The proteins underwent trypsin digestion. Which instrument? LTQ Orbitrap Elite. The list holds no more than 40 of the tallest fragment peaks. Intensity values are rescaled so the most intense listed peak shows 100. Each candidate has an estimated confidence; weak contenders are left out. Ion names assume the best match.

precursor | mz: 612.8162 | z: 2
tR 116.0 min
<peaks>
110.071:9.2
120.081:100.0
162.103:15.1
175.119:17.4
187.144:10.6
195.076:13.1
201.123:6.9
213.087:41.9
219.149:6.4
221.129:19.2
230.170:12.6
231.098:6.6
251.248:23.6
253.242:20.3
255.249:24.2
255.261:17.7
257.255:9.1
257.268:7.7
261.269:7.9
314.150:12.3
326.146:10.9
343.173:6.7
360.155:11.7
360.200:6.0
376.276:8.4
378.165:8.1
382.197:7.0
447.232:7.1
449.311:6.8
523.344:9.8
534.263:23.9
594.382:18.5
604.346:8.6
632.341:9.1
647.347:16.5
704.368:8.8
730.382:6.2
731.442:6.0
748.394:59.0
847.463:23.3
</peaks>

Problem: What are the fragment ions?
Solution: 175.12 -> y1; 360.20 -> y3; 447.23 -> y4; 534.26 -> y5; 647.35 -> y6; 748.39 -> y7; 847.46 -> y8; 231.10 -> b2; 378.17 -> b3; 343.17 -> y3-NH3; 730.38 -> y7-H2O; 213.09 -> b2-H2O; 360.16 -> b3-H2O; 201.12 -> internal VT; 120.08 -> imm. F

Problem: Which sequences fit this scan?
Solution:
1. [Acetyl]-STFVTLSSGQR - 0.99